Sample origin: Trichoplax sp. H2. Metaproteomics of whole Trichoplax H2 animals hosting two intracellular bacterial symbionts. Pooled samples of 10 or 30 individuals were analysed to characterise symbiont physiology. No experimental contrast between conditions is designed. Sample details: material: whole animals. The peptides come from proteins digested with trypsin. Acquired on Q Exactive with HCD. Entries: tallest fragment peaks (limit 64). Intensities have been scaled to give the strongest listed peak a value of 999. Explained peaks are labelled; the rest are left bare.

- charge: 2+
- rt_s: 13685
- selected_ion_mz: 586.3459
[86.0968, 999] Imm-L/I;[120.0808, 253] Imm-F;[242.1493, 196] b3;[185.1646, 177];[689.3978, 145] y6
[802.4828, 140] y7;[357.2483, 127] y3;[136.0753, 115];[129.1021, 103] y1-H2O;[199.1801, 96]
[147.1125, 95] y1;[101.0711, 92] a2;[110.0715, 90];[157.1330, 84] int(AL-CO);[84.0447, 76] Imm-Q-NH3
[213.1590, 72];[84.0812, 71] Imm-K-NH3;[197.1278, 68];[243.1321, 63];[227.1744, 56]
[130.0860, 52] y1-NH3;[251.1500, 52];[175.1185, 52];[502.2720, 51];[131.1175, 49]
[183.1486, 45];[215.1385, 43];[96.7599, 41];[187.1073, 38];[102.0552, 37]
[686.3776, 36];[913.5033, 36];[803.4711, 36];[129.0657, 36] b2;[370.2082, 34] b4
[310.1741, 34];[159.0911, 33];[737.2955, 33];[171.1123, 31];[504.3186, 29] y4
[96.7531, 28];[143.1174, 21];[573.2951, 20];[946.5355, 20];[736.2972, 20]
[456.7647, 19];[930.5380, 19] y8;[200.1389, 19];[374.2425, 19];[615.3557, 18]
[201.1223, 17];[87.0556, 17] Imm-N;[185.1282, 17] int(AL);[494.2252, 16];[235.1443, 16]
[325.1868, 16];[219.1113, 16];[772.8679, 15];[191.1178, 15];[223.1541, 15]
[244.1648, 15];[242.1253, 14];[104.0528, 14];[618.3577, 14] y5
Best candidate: GALQIANFPLK
Certainty: very high, 99%
Modifications: none
Explained intensity: 60%
Bond coverage: 8 of 10
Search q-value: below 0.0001
Source protein: VPS10 domain-containing protein (TRIADDRAFT_62105, B3SCV0)
Position in protein: 315-325
Precursor neutral mass: 1170.677 Da
Stretches of unproven order: G1-A2, P9-L10